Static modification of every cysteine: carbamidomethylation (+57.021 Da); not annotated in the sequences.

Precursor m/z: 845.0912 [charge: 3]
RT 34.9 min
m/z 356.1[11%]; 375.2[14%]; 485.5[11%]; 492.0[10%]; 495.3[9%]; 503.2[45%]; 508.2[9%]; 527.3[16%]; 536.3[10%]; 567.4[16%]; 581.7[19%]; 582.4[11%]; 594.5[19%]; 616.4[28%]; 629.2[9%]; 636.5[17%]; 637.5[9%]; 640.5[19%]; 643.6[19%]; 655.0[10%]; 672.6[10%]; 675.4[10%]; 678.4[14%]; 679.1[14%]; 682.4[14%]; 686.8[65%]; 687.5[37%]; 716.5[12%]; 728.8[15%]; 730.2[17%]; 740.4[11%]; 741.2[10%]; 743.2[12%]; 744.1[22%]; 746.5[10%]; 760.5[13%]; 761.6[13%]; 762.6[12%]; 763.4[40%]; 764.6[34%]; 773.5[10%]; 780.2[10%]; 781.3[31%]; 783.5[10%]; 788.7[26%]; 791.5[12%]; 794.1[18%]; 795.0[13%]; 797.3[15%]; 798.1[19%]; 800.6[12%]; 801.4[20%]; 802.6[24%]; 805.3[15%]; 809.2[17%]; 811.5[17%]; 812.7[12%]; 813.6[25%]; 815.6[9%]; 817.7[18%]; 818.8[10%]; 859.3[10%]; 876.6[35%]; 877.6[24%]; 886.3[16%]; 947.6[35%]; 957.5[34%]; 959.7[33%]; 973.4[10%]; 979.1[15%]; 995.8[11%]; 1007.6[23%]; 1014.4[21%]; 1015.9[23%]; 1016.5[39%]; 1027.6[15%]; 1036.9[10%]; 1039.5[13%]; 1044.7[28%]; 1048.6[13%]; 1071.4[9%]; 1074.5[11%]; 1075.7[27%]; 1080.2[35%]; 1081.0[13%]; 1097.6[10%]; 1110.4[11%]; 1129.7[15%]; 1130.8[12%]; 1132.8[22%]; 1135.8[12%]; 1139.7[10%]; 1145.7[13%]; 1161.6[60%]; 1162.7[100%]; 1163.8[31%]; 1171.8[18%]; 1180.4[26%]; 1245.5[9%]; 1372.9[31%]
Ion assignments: [(375.2, "y3"), (503.2, "y5"), (616.4, "y6"), (763.4, "y7"), (876.6, "y8"), (947.6, "y9"), (1162.7, "y11"), (1372.9, "y13"), (781.3, "y15^2"), (859.3, "y17^2"), (1027.6, "y20^2"), (567.4, "b6"), (1161.6, "b12"), (730.2, "b15^2"), (794.1, "b16^2"), (959.7, "b19^2"), (1044.7, "b21^2"), (1080.2, "b22^2"), (1180.4, "b24^2"), (686.8, "b14^2 or y13^2"), (877.6, "y8+i"), (1163.8, "y11+i")]
Putative peptide: ASAHLSSM(+31.99)GVGMPISQALM(+15.99)LGATVR (70%); or ASAHLSSMGVGM(+31.99)PISQALM(+15.99)LGATVR (15%); or anything else (15%)
The doubt is over which residue is modified.

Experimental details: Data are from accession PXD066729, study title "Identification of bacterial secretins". Conditions of this sample: organism: Myxococcus xanthus; strain: DK1622; material: cell envelope. The peptides come from proteins digested with trypsin. The measurements used LTQ Orbitrap Elite as the mass spectrometer and CID for fragmentation. Expect fragment mass errors of up to 0.5 m/z.